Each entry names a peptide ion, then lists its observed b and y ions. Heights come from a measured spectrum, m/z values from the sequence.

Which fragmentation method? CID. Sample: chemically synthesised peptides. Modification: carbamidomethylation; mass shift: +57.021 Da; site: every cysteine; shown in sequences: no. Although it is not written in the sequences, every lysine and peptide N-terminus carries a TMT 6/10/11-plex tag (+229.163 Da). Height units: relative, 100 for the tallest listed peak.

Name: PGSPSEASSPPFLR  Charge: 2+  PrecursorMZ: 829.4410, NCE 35
288.20	4	y2
384.24	24	b2
402.22	2	y7(2+)
471.28	59	b3
532.32	5	y4
545.78	3	y10(2+)
568.33	2	b4
594.31	4	y11(2+)
629.38	67	y5
637.82	3	y12(2+)
655.36	10	b5
666.33	2	y13(2+)
716.41	15	y6
784.40	60	b6
803.44	18	y7
855.44	19	b7
874.48	66	y8
942.47	31	b8
1003.52	11	y9
1029.51	92	b9
1090.55	9	y10
1126.56	2	b10
1187.61	100	y11
1274.64	15	y12
1331.66	11	y13
1370.68	7	b12
1483.76	21	b13

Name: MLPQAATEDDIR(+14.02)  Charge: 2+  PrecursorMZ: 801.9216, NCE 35
302.22	49	y2
361.21	21	b1
417.25	8	y3
474.29	33	b2
516.75	1	y9(2+)
532.27	5	y4
565.28	2	y10(2+)
571.35	2	b3
621.82	9	y11(2+)
661.32	1	y5
699.41	8	b4
762.36	8	y6
770.44	100	b5
833.40	3	y7
841.48	6	b6
904.44	5	y8
942.53	3	b7
1032.50	2	y9
1071.57	5	b8
1129.55	48	y10
1186.60	12	b9
1242.63	9	y11
1301.62	67	b10
1414.71	4	b11

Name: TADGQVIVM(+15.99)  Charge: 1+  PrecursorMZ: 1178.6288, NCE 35
402.26	2	b2
517.28	30	b3
574.30	2	b4
702.36	21	b5
801.43	42	b6
914.51	72	b7
1013.58	100	b8

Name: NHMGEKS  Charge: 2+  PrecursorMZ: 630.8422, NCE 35
344.21	29	b1
459.24	10	y6(2+)
463.31	35	y2
481.27	31	b2
578.32	79	b6(2+)
592.35	9	y3
612.31	100	b3
649.37	51	y4
669.33	6	b4
780.41	46	y5
798.38	31	b5
917.47	39	y6

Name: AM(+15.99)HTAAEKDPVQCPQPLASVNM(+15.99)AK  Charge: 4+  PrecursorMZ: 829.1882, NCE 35
354.70	5	y4(2+)
376.28	10	y1
404.23	2	y5(2+)
447.31	18	y2
448.24	5	b2
483.27	3	y7(2+)
585.30	2	b3
588.34	19	y9(2+)
594.35	9	y3
638.66	9	b13(3+)
657.87	4	b8(2+)
700.89	14	y11(2+)
708.39	51	y4
713.70	61	b15(3+)
715.38	19	b9(2+)
746.05	6	b16(3+)
757.39	2	b5
763.91	2	b10(2+)
780.91	4	y12(2+)
783.74	48	b17(3+)
786.43	7	y17(3+)
807.46	100	y5
813.44	18	b11(2+)
836.43	5	b19(3+)
869.45	12	b20(3+)
876.80	2	y20(3+)
877.47	16	b12(2+)
894.49	17	y6
907.47	26	b21(3+)
943.00	3	y15(2+)
956.17	2	y22(3+)
956.48	45	b22(3+)
957.47	31	b7
965.53	7	y7
980.16	32	b23(3+)
1070.04	27	b15(2+)
1078.61	2	y8
1175.11	5	b17(2+)
1175.67	14	y9
1210.63	18	b18(2+)
1254.14	5	b19(2+)
1303.72	15	y10

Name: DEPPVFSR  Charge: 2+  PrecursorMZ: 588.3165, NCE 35
175.12	7	y1
262.15	3	y2
303.17	1	y5(2+)
345.20	41	b1
409.22	3	y3
474.24	88	b2
508.29	2	y4
571.29	19	b3
605.34	3	y5
668.35	2	b4
702.39	100	y6
767.41	34	b5
831.44	26	y7
914.48	15	b6
1001.51	14	b7